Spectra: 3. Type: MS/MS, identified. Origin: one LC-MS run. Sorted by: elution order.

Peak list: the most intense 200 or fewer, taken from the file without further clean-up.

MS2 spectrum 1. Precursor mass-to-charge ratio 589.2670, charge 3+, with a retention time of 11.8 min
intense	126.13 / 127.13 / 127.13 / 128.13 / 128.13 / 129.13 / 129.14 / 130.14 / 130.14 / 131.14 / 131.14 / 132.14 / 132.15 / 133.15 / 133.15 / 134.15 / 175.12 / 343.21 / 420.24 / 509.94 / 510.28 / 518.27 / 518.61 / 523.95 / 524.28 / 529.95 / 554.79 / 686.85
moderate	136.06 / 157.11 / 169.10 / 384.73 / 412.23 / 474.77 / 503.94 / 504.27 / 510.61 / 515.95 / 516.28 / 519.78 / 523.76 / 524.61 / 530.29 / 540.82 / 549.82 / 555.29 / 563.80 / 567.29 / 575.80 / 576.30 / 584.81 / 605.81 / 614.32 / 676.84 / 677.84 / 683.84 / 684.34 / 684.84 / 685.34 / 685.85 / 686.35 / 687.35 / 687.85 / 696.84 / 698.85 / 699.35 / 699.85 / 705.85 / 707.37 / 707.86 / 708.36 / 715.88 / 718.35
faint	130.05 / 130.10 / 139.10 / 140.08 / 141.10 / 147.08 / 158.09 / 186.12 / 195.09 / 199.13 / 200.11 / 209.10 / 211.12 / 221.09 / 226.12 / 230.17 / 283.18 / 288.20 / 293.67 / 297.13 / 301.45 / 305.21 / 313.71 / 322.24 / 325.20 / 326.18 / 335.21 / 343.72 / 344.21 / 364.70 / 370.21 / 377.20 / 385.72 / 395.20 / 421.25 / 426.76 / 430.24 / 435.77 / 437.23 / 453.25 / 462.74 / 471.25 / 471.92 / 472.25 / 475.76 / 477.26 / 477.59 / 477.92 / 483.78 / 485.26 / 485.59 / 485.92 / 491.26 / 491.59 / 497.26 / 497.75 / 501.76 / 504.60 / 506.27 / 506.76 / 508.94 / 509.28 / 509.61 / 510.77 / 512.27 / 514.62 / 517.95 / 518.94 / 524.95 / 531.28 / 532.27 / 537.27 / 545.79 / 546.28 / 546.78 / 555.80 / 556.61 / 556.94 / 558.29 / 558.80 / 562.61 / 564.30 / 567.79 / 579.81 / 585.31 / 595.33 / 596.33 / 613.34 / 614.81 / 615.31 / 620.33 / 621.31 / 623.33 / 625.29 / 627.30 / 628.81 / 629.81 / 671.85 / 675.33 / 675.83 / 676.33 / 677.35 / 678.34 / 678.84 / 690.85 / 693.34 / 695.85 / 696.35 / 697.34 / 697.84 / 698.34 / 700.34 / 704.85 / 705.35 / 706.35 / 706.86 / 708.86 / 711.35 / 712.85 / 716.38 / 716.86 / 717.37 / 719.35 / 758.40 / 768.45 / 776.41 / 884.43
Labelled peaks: 175.12 y1 +R, 343.21 y3 +PA, 420.24 b1 +(+304.21)-D, 477.26 b2 +G, 614.32 b3 +H, 385.72 b4++ +R, 157.11 y1-H2O, 158.09 y1-NH3, 325.20 y3-H2O, 326.18 y3-NH3, 412.23 y4-H3PO4, 377.20 b4-NH3++, 501.76 b6-H3PO4++, 579.81 b7-H3PO4++, 556.61 precursor-H3PO4+++, 305.21 intact tag, 126.13 reporter ion, 127.13 reporter ion, 127.13 reporter ion, 128.13 reporter ion, 128.13 reporter ion, 129.13 reporter ion, 129.14 reporter ion, 130.14 reporter ion, 130.14 reporter ion, 131.14 reporter ion, 131.14 reporter ion, 132.14 reporter ion, 132.15 reporter ion, 133.15 reporter ion, 133.15 reporter ion, 134.15 reporter ion, 344.21 y3 M+1, 421.25 b1 M+1, 556.94 precursor-H3PO4+++ M+1
Likeliest peptide: (+304.21)-DGHRYS(+79.97)RS(+79.97)PAR (high) or (+304.21)-DGHRY(+79.97)SRS(+79.97)PAR (very low)
Chemical formula: C61[13C]7H111N23[15N]2O26P2; Theoretical neutral mass: 1764.7783 Da; Cleavages seen: 6 of 10; From protein: CLK4-associating serine/arginine rich protein (Clasrp, Q8CFC7); Residues: 443-453; Observed mass: 1764.779 Da

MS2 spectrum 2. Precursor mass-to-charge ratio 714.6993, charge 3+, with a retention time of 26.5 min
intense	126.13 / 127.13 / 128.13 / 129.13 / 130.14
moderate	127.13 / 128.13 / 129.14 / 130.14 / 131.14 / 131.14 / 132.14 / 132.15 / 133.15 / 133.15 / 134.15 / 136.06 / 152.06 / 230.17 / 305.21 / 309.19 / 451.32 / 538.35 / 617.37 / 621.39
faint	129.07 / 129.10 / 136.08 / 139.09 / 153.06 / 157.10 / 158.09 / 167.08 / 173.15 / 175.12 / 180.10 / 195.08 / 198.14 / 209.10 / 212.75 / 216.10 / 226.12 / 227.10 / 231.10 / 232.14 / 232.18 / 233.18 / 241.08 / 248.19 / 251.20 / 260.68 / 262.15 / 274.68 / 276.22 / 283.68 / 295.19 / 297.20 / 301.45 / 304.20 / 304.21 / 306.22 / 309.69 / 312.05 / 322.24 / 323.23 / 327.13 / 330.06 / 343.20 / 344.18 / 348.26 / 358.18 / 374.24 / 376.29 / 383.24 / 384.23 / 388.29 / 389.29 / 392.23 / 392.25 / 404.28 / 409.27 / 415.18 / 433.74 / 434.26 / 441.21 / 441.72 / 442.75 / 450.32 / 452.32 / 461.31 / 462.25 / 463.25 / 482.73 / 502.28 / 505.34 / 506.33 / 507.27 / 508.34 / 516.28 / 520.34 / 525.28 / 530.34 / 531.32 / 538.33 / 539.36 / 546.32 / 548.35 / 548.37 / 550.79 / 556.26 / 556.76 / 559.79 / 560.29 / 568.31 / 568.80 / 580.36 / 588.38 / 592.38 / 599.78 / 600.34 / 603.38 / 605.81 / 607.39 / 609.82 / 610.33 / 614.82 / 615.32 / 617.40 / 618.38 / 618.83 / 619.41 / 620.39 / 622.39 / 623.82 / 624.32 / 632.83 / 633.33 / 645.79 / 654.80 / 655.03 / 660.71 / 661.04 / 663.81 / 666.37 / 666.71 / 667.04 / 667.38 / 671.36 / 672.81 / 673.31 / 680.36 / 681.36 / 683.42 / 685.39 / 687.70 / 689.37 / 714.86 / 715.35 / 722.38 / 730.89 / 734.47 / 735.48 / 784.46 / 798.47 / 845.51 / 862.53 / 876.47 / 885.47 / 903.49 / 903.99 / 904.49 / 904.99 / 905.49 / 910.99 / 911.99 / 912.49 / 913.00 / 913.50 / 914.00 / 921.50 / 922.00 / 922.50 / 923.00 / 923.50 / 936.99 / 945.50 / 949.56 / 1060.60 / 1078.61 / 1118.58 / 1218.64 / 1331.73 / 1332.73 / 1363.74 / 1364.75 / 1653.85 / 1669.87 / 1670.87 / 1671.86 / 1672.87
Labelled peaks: 451.32 y1 +K(+304.21), 538.35 y2 +S, 685.39 y3 +M(+15.99), 343.20 y3++, 798.47 y4 +L, 392.25 b1 +(+304.21)-S, 548.35 b2 +R, 274.68 b2++, 358.18 b3++ +S(+79.97), 672.81 b9++, 520.34 y2-H2O, 621.39 y3-CH4SO, 667.38 y3-H2O, 734.47 y4-CH4SO, 862.53 y5-CH4SO, 949.56 y6-CH4SO, 1078.61 y7-CH4SO, 1363.74 y10-CH4SO, 530.34 b2-H2O, 531.32 b2-NH3, 617.37 b3-H3PO4, 309.19 b3-H3PO4++, 441.21 b5-H2O++, 516.28 b7-H3PO4++, 556.26 b7-H2O++, 1118.58 b8-H3PO4, 559.79 b8-H3PO4++, 599.78 b8-H2O++, 623.82 b9-H3PO4++, 663.81 b9-H2O++, 680.36 b10-H3PO4++, 415.18 int(PSTE), 305.21 intact tag, 126.13 reporter ion, 127.13 reporter ion, 127.13 reporter ion, 128.13 reporter ion, 128.13 reporter ion, 129.13 reporter ion, 129.14 reporter ion, 130.14 reporter ion, 130.14 reporter ion, 131.14 reporter ion, 131.14 reporter ion, 132.14 reporter ion, 132.15 reporter ion, 133.15 reporter ion, 133.15 reporter ion, 134.15 reporter ion, 306.22 intact tag M+1, 309.69 b3-H3PO4++ M+1, 441.72 b5-H2O++ M+1, 452.32 y1 M+1, 539.36 y2 M+1, 556.76 b7-H2O++ M+1, 560.29 b8-H3PO4++ M+1, 618.38 b3-H3PO4 M+1, 622.39 y3-CH4SO M+1, 624.32 b9-H3PO4++ M+1, 673.31 b9++ M+1, 735.48 y4-CH4SO M+1, 1364.75 y10-CH4SO M+1
Likeliest peptide: (+304.21)-SRS(+79.97)PSTESQLM(+15.99)SK(+304.21) (very high)
Chemical formula: C73[13C]14H151N20[15N]4O33PS; Theoretical neutral mass: 2141.0685 Da; Cleavages seen: 7 of 12; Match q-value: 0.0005; From protein: Beta-adducin (Add2, Q9QYB8); Residues: 528-540; Observed mass: 2141.076 Da

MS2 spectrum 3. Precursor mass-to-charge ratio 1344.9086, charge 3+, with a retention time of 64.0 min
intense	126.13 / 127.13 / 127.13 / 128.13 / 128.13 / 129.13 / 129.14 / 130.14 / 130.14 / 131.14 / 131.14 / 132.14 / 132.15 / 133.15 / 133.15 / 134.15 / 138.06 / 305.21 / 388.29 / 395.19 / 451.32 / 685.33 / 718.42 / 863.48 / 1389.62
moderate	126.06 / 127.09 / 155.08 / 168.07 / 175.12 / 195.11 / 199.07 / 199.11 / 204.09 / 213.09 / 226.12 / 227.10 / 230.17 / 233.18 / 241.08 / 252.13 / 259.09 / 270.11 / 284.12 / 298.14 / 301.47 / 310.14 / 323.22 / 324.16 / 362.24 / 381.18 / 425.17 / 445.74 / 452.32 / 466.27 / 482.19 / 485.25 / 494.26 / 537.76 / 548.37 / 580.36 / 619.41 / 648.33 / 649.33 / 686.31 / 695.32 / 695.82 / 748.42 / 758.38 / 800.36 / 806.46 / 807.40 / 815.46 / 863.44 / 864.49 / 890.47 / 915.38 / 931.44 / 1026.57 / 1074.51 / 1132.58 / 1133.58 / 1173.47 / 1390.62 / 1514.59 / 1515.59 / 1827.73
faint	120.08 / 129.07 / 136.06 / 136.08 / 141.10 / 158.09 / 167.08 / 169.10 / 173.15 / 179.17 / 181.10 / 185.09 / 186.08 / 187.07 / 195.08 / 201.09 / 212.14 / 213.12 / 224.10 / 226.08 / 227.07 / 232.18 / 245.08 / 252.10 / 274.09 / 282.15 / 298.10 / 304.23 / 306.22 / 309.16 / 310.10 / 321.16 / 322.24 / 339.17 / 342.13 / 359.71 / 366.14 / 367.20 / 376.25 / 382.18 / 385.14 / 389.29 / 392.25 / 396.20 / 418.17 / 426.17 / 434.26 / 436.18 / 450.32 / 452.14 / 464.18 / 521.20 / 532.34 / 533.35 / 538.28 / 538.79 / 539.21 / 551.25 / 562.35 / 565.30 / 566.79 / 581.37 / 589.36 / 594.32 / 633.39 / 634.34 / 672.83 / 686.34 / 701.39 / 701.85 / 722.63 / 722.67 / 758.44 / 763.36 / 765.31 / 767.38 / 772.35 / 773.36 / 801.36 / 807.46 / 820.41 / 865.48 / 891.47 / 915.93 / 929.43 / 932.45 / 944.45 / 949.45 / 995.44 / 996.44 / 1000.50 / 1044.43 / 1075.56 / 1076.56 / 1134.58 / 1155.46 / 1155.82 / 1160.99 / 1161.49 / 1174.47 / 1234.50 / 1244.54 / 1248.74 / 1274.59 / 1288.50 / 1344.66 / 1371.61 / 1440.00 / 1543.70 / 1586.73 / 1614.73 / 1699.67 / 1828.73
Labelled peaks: 175.12 y1 +R, 485.25 y3 +YF, 685.33 y5 +AE, 800.36 y6 +D, 915.38 y7 +D, 1044.43 y8 +E, 1173.47 y9 +E, 1288.50 y10 +D, 1514.59 y12 +PE, 1699.67 y14 +GQ, 1827.73 y16 +GA, 1160.99 y21++, 376.25 b1 +(+304.21)-A, 718.42 b4 +RAD, 359.71 b4++, 890.47 b6 +GD, 445.74 b6++, 158.09 y1-NH3, 701.39 b4-NH3, 1074.51 b8-H3PO4, 1155.46 b8-NH3, 537.76 b8-H3PO4++, 1274.59 b10-H3PO4, 1389.62 b11-H3PO4, 695.32 b11-H3PO4++, 1543.70 b13-H3PO4, 772.35 b13-H3PO4++, 1614.73 b14-H3PO4, 226.12 int(PGA), 270.11 int(DPG), 298.14 int(PEA), 324.16 int(PPE), 342.13 int(EDP), 395.19 int(APPE), 494.26 int(PPEAV), 120.08 F immonium, 136.08 Y immonium, 305.21 intact tag, 126.13 reporter ion, 127.13 reporter ion, 127.13 reporter ion, 128.13 reporter ion, 128.13 reporter ion, 129.13 reporter ion, 129.14 reporter ion, 130.14 reporter ion, 130.14 reporter ion, 131.14 reporter ion, 131.14 reporter ion, 132.14 reporter ion, 132.15 reporter ion, 133.15 reporter ion, 133.15 reporter ion, 134.15 reporter ion, 306.22 intact tag M+1, 396.20 int(APPE) M+1, 686.34 y5 M+1, 695.82 b11-H3PO4++ M+1, 801.36 y6 M+1, 891.47 b6 M+1, 1161.49 y21++ M+1, 1174.47 y9 M+1, 1390.62 b11-H3PO4 M+1, 1515.59 y12 M+1, 1828.73 y16 M+1
Likeliest peptide: (+304.21)-ARADGDS(+79.97)DAEDPGAPPEAVGAGQPEDEEDDAEYFR (very high)
Chemical formula: C158[13C]7H244N43[15N]2O71P; Theoretical neutral mass: 4031.6779 Da; Cleavages seen: 15 of 34; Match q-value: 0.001; From protein: Suppressor of SWI4 1 homolog (Ppan, Q91YU8); Residues: 356-390; Observed mass: 4031.704 Da

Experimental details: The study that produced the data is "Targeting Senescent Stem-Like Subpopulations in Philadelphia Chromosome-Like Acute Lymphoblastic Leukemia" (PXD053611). The analysed material came from Mus musculus. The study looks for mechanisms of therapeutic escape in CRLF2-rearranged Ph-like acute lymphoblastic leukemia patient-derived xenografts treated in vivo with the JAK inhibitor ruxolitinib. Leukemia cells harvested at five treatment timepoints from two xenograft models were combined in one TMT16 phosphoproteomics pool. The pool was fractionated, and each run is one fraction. Cells were lysed, digested, desalted and labelled with TMT16, then pooled. The pool was separated by high-pH HPLC into 40 fractions concatenated to 20. Phosphopeptides were enriched with TiO2 and analysed on a Q Exactive HF. Proteins were proteolysed with trypsin. Peptides were fragmented with HCD and the spectra were recorded on Q Exactive HF.